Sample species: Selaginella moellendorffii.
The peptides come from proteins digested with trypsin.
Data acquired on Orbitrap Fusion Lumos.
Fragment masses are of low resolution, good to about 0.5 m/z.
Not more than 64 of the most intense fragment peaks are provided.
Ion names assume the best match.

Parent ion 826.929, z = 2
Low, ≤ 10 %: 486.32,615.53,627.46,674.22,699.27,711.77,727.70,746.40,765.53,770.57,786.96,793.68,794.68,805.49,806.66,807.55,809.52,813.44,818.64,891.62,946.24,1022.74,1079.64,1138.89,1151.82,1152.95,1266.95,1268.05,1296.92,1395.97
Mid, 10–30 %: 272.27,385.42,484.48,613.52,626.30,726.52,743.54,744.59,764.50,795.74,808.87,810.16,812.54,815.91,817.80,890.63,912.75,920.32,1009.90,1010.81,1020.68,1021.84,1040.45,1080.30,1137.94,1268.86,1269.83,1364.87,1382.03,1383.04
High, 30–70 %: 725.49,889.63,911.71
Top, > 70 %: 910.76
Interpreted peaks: 910.76 (y8), 911.71 (y8 iso1), 725.49 (b6-H2O), 743.54 (b6), 1009.90 (y9), 1382.03 (b12), 1383.04 (b12 iso1), 812.54 (b7-H2O), 385.42 (y3), 626.30 (b5-H2O), 744.59 (b6 iso1), 1268.86 (b11), 1010.81 (y9 iso1), 1269.83 (b11 iso1), 1364.87 (b12-NH3), 484.48 (y4), 1137.94 (y10), 613.52 (y5), 272.27 (y2), 1395.97 (y12), 813.44 (b7-H2O iso1), 806.66 (y7-NH3), 1138.89 (y10 iso1), 1151.82 (b10-H2O), 1266.95 (y11), 1152.95 (b10-H2O iso1)
Rank 1: EQEEQVSPIEVIPR (prob. 99%)
Formula: C71H117N19O26
Monoisotopic mass: 1651.8417 Da
Matched intensity: 54%
Source protein: Uncharacterized protein (SELMODRAFT_5945, D8T848)
Species: Selaginella moellendorffii
Order not shown by the fragments: E1-Q2, S7-I9, P13-R14